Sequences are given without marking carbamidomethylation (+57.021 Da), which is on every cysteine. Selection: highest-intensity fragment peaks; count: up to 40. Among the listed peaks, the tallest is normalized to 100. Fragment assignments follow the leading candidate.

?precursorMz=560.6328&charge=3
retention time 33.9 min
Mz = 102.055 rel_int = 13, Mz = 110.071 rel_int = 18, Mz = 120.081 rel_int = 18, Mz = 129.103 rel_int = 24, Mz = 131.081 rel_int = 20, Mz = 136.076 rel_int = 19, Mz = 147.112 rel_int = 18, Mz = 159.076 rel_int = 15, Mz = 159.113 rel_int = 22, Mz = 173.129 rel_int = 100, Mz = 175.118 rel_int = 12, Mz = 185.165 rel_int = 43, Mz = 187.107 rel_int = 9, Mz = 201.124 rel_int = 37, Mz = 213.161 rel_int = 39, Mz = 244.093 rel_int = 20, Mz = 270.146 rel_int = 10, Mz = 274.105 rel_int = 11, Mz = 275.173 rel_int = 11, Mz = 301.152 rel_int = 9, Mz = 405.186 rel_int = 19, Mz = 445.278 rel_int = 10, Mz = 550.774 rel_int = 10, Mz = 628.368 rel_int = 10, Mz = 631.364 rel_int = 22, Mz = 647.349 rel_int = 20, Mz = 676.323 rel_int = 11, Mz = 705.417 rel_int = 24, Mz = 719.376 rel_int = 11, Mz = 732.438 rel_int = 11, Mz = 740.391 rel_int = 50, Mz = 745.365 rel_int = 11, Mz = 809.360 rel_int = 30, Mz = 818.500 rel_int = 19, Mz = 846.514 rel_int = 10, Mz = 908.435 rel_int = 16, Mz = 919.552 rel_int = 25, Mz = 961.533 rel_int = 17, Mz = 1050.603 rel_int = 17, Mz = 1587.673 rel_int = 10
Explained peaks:
  102.055 imm. E
  129.103 y1-H2O
  147.112 y1
  173.129 a2
  201.124 b2
  270.146 b3-H2O
  301.152 internal-SVN
  647.349 y11(2+)
  705.417 y6
  740.391 y13(2+)
  818.500 y7
  919.552 y8
  1050.603 y9
Best candidate: SLSVNEMTLSTLKEK - 99%
Mods: none; Molecular formula: C71H126N18O26S; Calculated mass: 1678.8811 Da; Matched intensity: 44%; Bonds covered: 7 of 14; From protein: Dihydropyrimidine dehydrogenase [NADP(+)] (DPYD, Q12882); Residues whose order the peaks leave open: S1-L2, S3-V4, N5-E6, S10-E14

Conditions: This sample is of Homo sapiens origin. Proteins were proteolysed with trypsin. Precursors were fragmented using HCD.